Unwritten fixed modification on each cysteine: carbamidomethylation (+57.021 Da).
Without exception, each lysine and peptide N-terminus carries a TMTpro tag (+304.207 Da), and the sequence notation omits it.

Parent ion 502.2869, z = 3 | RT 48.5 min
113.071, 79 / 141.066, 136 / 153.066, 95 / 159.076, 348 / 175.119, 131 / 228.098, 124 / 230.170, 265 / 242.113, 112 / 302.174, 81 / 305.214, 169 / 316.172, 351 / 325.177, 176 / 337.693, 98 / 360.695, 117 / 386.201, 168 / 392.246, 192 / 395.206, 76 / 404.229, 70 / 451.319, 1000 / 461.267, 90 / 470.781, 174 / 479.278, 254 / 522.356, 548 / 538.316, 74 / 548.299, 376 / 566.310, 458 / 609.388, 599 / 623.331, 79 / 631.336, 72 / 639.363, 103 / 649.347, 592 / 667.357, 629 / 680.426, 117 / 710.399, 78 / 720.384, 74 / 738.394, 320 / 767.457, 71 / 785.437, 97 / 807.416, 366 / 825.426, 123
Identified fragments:
  451.319 y1
  522.356 y2
  609.388 y3
  680.426 y4
  767.457 y5
  392.246 b1
  479.278 b2
  566.310 b3
  667.357 b4
  738.394 b5
  825.426 b6
  461.267 b2-H2O
  548.299 b3-H2O
  649.347 b4-H2O
  720.384 b5-H2O
  807.416 b6-H2O
  538.316 a3
  639.363 a4
  710.399 a5
  141.066 internal AS-H2O
  159.076 internal AS
  305.214 whole tag
Top hit: SSSTASASAK
Estimated confidence: high
Mods: only the fixed ones
Chemical formula: C50[13C]14H111N13[15N]4O23
Monoisotopic mass: 1503.8390 Da
Error: -0.1 ppm
Share of listed intensity explained: 74%
Bond coverage: 9 of 9
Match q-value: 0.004
Specificity: one end was not made by the enzyme

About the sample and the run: Sample: Homo sapiens. Digested with trypsin. The mass spectrometer used was Orbitrap Exploris 480, with HCD as the fragmentation method.